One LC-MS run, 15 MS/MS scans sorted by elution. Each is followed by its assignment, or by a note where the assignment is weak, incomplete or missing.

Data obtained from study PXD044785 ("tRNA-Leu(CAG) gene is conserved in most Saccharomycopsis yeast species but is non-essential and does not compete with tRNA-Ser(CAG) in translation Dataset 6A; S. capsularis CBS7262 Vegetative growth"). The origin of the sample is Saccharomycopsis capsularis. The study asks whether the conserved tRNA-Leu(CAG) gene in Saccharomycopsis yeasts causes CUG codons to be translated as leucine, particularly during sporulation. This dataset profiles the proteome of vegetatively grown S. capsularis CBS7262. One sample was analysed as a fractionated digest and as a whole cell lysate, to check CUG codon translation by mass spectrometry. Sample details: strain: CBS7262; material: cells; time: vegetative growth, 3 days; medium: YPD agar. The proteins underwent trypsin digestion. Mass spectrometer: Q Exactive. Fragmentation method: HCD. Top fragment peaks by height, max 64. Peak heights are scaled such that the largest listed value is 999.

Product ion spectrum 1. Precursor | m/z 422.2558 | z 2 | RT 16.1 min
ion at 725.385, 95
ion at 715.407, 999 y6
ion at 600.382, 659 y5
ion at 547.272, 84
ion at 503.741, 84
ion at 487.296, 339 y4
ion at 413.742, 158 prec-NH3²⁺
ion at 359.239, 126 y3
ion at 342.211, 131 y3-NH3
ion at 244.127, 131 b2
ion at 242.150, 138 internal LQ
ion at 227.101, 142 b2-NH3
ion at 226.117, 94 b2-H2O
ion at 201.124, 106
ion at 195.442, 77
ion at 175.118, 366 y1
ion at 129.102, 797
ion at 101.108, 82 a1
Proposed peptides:
* KDLQLAR | 35%
* KDIQIAR | 30%
* KDIQLAR | 30%
The sequence fits with Ile and with Leu.

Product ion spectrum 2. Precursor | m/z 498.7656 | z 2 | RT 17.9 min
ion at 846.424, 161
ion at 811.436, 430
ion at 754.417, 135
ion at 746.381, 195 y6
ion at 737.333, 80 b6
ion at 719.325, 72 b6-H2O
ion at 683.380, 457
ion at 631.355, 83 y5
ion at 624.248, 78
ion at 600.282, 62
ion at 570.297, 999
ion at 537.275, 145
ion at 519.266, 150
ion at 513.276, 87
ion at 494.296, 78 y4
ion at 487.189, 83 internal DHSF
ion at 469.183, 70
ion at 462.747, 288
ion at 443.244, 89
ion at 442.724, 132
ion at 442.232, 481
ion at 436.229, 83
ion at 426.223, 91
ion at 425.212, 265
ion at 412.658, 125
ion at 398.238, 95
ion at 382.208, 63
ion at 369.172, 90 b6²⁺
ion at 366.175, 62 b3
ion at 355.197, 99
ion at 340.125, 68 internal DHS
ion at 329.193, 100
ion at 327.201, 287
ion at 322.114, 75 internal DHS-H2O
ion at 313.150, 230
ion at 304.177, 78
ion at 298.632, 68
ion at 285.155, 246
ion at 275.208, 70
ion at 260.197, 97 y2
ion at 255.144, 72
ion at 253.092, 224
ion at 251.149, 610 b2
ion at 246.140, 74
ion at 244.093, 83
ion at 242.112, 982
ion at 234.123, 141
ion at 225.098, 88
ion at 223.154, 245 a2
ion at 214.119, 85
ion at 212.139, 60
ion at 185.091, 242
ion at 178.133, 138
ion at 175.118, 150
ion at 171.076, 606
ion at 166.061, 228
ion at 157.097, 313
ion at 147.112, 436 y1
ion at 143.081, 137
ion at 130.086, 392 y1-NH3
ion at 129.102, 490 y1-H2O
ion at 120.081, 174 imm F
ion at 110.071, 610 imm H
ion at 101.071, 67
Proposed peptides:
* LHDHSFIK | 99%
Modifications: none | Error: -2.2 ppm | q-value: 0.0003

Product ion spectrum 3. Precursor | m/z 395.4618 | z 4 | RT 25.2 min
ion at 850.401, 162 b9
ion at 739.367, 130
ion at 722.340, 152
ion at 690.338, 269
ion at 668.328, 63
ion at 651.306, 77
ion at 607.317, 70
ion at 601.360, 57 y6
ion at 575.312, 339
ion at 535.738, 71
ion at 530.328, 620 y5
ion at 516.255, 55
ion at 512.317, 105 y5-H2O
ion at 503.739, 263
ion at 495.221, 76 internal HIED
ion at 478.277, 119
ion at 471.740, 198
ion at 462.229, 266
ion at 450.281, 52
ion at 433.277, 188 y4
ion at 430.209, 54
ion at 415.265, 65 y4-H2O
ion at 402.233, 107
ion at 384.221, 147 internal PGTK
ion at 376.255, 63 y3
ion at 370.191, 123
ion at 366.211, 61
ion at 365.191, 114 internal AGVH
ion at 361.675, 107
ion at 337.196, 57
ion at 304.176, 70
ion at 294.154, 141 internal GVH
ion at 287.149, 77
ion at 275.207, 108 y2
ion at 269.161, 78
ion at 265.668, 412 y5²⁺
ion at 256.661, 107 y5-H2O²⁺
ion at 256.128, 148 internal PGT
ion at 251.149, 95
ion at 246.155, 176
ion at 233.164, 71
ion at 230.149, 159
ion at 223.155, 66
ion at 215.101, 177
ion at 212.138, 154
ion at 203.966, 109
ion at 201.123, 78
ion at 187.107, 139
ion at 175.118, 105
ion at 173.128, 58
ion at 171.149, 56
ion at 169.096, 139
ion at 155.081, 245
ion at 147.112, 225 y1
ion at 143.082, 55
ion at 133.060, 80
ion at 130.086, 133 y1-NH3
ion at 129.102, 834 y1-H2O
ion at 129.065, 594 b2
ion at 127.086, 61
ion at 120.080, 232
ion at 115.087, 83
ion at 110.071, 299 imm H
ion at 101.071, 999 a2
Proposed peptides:
* GAAGVHIEDQAPGTKK | 99%
Modifications: none | Error: +1.2 ppm | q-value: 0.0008

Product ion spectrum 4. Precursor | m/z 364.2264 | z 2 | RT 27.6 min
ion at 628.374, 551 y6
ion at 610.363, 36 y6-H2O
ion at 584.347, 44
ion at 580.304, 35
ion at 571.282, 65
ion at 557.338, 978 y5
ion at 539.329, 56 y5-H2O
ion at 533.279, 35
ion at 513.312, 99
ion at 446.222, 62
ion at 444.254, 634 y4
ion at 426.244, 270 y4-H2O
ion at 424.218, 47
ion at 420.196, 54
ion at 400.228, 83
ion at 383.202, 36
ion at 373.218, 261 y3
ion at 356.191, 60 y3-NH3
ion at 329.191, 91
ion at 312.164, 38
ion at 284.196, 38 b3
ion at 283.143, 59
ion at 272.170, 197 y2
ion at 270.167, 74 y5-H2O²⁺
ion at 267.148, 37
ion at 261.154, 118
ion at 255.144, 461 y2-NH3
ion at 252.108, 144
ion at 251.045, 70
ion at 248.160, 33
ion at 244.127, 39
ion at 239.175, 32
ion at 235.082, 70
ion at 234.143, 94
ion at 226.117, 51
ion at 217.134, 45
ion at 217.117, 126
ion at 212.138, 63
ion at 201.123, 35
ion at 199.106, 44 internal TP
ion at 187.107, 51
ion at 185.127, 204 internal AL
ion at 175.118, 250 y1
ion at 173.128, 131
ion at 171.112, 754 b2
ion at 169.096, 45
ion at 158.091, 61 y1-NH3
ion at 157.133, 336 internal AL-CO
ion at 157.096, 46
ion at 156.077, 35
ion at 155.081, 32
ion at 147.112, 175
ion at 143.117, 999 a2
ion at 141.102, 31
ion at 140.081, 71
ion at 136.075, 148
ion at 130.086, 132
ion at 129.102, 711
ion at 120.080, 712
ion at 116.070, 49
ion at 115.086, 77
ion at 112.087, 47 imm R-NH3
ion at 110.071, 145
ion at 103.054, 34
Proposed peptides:
* VALATPR | 99%
Modifications: none | Error: -0.8 ppm | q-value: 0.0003

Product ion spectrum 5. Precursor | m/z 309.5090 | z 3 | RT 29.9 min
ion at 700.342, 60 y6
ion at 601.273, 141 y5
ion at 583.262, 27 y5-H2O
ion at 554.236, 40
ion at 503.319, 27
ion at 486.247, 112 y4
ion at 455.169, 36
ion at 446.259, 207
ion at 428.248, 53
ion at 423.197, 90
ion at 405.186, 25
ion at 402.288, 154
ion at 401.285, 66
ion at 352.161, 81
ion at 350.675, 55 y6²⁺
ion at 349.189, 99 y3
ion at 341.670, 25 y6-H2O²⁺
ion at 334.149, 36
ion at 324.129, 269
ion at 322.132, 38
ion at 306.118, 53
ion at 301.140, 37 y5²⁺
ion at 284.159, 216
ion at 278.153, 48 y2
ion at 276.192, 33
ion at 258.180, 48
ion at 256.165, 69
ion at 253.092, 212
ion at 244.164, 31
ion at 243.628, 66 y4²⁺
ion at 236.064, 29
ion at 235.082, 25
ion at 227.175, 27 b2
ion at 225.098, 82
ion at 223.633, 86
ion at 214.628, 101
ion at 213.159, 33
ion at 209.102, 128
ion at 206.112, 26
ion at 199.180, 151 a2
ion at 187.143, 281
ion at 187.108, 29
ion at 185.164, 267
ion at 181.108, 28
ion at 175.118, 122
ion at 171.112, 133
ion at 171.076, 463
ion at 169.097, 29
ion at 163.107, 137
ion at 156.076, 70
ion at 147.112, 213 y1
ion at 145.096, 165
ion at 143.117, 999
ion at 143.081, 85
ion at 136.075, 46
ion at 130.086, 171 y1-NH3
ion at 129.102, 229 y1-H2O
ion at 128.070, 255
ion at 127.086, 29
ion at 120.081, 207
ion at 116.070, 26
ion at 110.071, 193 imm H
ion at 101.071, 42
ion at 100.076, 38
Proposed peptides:
* ILVDHAMK | 99%
Modifications: none | Error: -0.4 ppm | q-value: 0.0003

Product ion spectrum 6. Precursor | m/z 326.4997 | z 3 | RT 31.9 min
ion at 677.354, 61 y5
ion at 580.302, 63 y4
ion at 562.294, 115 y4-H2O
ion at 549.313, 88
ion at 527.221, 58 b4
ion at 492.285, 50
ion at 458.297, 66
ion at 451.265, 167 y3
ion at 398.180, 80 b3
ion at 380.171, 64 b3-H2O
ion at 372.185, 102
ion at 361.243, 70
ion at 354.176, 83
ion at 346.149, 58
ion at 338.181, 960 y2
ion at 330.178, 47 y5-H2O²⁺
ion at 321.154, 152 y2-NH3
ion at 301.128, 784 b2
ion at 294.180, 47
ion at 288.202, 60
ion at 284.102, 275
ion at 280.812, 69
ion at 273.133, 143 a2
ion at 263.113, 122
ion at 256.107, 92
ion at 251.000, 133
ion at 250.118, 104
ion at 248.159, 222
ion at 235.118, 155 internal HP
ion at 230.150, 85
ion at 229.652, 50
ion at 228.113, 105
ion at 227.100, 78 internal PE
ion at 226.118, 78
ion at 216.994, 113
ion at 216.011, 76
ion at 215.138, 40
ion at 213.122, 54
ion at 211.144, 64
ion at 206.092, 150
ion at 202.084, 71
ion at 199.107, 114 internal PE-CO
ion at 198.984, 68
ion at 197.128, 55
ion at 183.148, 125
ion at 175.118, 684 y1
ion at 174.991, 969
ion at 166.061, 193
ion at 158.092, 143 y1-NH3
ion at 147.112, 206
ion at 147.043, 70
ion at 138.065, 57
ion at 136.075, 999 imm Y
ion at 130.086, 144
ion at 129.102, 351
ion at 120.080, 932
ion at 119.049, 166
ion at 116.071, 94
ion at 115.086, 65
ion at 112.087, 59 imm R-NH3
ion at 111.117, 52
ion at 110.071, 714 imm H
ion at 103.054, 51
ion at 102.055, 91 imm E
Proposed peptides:
* YHPELYR | 99%
Modifications: none | Error: +0.6 ppm | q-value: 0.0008

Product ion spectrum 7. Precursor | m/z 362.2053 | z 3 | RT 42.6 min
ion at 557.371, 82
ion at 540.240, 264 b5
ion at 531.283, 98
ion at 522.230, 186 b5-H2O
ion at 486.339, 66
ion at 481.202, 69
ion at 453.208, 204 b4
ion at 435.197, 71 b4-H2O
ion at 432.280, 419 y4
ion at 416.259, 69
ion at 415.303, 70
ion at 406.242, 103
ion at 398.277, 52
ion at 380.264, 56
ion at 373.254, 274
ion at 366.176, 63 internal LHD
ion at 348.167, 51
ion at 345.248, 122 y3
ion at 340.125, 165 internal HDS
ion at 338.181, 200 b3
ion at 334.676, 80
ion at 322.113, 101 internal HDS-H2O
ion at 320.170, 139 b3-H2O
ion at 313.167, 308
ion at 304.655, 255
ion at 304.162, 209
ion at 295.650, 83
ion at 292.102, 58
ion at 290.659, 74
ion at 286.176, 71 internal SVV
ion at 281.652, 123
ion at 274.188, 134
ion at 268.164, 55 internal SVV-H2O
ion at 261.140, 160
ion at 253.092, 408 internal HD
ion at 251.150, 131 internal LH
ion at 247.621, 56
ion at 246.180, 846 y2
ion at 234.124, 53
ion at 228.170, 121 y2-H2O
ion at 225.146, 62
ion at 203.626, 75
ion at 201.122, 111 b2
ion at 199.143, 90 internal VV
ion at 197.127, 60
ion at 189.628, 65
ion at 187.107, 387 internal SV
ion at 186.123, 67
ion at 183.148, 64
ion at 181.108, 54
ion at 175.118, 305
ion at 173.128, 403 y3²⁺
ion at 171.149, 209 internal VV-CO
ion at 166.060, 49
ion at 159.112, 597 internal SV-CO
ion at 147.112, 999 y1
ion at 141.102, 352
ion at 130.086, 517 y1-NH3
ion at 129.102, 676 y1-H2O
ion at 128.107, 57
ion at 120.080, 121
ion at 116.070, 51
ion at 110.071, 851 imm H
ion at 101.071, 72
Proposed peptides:
* SLHDSLSVVK | 99%
Modifications: none | Error: +1.5 ppm | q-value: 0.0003

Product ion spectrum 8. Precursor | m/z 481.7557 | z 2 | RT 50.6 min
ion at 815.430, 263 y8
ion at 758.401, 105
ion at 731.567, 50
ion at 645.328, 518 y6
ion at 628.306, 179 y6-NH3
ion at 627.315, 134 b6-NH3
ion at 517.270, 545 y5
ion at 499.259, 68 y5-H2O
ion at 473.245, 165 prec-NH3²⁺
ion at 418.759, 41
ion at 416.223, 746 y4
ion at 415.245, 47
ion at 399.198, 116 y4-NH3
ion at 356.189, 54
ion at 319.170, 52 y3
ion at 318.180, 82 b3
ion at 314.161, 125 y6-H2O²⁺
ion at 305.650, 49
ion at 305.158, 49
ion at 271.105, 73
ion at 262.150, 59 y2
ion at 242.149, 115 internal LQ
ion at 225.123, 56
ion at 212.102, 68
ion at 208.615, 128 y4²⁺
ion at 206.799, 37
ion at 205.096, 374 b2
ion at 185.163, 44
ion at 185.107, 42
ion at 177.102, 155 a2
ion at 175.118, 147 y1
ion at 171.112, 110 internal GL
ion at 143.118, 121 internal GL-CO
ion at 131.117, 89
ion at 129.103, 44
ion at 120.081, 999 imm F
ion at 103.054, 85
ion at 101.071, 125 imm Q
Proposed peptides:
* FGLQTPGSR | 99%
Modifications: none | Error: -1.3 ppm | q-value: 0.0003

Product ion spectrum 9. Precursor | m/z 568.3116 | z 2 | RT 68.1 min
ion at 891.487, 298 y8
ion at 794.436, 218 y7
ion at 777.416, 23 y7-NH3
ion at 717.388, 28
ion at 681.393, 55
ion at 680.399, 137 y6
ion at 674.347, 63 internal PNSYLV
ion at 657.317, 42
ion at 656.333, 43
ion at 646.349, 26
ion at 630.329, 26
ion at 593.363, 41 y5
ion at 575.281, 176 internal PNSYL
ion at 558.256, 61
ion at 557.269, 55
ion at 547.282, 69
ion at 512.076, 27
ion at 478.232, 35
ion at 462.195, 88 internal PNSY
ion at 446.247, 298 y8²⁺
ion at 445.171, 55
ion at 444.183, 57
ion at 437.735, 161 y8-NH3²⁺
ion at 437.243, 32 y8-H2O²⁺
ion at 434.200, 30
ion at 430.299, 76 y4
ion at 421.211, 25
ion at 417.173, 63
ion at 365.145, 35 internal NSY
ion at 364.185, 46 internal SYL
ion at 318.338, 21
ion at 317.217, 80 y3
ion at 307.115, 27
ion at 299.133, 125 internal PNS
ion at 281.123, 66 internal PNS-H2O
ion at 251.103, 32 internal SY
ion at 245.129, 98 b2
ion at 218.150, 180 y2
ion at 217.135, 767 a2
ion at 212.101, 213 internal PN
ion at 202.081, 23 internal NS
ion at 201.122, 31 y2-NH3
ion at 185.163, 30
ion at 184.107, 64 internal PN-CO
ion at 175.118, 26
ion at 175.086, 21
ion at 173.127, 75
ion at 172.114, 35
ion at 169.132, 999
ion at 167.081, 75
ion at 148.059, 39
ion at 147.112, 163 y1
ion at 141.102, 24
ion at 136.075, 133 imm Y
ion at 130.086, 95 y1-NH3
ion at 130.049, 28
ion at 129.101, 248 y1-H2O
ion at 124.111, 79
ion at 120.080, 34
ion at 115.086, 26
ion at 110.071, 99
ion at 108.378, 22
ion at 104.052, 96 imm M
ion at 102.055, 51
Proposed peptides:
* IMPNSYLVAK | 99%
Modifications: none | Error: -1.8 ppm | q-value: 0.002

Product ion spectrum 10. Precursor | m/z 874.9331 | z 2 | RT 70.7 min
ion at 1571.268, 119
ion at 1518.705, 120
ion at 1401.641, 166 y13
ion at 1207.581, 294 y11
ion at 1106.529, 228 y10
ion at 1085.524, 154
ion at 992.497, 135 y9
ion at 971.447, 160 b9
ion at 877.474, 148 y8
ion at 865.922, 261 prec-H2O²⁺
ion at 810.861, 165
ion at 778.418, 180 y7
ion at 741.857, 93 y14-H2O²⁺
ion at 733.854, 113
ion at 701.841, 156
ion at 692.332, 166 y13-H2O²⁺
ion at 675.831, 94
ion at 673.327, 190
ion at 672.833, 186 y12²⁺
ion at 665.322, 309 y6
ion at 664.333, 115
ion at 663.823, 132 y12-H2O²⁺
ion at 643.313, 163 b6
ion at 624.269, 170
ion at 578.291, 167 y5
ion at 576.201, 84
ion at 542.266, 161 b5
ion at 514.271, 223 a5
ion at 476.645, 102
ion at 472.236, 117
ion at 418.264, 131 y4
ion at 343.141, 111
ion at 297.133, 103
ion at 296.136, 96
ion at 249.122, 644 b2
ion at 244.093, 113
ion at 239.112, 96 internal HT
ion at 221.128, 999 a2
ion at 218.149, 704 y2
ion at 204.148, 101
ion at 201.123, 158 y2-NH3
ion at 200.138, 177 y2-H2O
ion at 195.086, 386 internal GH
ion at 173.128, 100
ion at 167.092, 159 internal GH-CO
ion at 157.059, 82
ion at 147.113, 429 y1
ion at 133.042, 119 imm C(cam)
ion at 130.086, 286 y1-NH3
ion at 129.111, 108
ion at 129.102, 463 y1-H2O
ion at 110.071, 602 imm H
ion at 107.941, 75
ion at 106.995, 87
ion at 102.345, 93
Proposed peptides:
* TFVGHTNDVLSC(cam)SIAK | 99%
Modifications: carbamidomethylation on C12 | Error: -2.7 ppm | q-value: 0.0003

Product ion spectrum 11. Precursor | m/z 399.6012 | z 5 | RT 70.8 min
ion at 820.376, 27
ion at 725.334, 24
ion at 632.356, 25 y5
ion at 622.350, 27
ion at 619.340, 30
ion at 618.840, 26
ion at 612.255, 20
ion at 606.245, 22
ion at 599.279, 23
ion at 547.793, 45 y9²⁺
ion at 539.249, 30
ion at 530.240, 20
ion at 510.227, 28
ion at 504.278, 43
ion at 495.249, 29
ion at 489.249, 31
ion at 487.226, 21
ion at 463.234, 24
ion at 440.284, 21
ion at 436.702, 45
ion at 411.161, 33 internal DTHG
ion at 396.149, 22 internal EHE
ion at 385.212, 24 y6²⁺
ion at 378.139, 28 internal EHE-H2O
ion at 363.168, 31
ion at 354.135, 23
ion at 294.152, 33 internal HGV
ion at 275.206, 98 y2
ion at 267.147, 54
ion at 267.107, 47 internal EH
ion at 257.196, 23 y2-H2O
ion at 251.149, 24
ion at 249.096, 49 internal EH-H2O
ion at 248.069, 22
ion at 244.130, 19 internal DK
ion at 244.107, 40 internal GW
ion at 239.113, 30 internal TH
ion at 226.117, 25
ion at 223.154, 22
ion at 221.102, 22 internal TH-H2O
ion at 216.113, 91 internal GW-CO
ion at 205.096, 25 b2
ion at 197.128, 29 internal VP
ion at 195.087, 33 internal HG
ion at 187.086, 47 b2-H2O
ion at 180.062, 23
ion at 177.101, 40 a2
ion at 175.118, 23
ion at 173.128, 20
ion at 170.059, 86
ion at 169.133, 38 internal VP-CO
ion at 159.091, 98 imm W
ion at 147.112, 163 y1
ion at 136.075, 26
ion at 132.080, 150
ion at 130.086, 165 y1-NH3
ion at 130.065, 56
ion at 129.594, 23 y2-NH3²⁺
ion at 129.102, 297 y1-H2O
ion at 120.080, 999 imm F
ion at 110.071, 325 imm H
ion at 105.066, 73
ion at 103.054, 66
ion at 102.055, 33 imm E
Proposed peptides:
* FGWDTHGVPVEHEIDKK | 90%
Modifications: none | Error: +0.1 ppm | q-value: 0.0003

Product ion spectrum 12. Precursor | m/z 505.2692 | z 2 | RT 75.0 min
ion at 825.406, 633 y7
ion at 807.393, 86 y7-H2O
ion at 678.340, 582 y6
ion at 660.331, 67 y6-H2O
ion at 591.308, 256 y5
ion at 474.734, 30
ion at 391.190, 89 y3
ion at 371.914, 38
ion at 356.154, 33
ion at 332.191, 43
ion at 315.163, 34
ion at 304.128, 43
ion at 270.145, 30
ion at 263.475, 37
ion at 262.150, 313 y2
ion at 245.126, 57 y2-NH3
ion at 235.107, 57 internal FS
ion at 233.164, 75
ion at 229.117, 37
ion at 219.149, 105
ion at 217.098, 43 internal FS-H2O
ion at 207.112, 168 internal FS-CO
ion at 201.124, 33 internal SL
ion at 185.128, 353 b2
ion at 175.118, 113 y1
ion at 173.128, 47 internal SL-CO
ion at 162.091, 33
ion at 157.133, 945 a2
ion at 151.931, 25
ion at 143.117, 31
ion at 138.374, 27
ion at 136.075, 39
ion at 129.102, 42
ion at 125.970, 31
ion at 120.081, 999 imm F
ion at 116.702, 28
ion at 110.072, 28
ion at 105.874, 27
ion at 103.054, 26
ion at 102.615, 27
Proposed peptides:
* ALFSSLESR | 99%
Modifications: none | Error: -0.2 ppm | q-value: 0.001

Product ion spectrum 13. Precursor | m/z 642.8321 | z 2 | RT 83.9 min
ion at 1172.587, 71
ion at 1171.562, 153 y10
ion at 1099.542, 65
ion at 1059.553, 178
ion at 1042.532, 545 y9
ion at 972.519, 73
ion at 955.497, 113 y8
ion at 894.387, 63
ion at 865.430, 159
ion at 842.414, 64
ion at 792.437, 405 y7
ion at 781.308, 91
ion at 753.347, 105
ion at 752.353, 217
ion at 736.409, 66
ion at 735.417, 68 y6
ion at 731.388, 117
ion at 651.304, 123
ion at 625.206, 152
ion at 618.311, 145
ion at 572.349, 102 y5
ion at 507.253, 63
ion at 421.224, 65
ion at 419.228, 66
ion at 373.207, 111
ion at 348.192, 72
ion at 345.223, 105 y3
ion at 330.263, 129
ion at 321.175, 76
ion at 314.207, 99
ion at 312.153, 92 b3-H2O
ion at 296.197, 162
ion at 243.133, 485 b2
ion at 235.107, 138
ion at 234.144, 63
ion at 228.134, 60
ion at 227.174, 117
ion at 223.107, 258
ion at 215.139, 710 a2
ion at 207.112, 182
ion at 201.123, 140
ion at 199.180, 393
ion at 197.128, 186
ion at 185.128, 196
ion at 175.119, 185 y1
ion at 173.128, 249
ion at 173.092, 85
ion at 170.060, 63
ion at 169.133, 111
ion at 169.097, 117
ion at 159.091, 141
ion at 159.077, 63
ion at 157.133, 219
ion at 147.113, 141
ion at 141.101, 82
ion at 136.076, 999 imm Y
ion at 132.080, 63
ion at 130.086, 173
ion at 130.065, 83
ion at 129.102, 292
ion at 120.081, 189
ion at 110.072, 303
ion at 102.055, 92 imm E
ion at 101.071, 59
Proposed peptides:
* IESYGYNIGLR | 99%
Modifications: none | Error: -1.1 ppm | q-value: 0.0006

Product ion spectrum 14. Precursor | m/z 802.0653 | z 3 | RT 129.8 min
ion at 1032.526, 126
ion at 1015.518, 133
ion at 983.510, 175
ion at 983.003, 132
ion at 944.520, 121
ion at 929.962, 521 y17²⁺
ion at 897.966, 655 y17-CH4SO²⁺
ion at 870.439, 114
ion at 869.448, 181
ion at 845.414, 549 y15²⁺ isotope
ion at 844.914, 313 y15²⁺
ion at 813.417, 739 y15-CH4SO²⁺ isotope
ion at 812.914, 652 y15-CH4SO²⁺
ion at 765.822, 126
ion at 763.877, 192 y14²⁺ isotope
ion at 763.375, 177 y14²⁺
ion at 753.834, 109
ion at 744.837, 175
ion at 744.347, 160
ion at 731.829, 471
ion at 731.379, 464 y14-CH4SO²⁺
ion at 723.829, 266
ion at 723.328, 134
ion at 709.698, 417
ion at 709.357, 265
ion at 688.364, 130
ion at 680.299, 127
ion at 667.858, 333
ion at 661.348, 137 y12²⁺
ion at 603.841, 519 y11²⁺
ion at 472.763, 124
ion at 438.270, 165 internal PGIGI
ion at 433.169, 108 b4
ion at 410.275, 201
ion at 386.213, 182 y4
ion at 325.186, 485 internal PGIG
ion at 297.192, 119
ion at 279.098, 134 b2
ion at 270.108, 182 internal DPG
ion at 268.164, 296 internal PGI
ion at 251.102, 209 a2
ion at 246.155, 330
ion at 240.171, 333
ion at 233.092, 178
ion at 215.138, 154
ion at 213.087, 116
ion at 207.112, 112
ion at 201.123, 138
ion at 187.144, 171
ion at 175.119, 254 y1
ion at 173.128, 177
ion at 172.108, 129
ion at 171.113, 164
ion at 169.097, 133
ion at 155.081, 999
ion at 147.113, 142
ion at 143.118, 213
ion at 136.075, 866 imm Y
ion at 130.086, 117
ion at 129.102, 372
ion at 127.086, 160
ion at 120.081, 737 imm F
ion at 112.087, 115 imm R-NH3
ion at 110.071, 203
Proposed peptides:
* YDPGIGIYGM(ox)DFYVVVGRPGGR | 90%
Modifications: oxidation on M10 | Error: +2.5 ppm | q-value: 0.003

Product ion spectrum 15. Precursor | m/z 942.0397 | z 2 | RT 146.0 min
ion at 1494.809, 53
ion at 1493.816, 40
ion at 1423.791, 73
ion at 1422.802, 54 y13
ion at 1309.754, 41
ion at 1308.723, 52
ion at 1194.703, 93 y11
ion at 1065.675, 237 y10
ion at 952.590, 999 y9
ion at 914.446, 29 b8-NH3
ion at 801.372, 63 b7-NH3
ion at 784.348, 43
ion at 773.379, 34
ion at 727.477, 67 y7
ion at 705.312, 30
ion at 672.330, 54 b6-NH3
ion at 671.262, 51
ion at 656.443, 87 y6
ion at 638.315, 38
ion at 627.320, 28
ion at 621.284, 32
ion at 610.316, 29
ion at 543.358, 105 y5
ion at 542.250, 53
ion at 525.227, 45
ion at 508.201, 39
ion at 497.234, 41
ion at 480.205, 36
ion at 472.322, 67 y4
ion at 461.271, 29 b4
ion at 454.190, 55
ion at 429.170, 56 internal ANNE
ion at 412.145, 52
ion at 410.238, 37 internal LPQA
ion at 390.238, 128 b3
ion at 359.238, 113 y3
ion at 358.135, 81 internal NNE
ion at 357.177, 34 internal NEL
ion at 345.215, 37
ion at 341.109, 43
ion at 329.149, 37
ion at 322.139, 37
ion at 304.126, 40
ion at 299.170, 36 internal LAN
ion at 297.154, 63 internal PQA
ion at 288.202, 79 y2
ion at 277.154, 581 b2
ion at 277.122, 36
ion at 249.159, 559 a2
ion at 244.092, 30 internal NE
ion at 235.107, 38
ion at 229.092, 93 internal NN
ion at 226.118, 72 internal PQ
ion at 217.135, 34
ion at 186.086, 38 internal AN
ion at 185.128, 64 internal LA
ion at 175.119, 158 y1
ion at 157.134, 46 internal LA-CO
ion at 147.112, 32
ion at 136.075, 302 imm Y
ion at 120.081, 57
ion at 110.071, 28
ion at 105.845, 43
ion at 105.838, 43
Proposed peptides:
* IYLANNELPQALALAIR | 99%
Modifications: none | Error: -1.5 ppm | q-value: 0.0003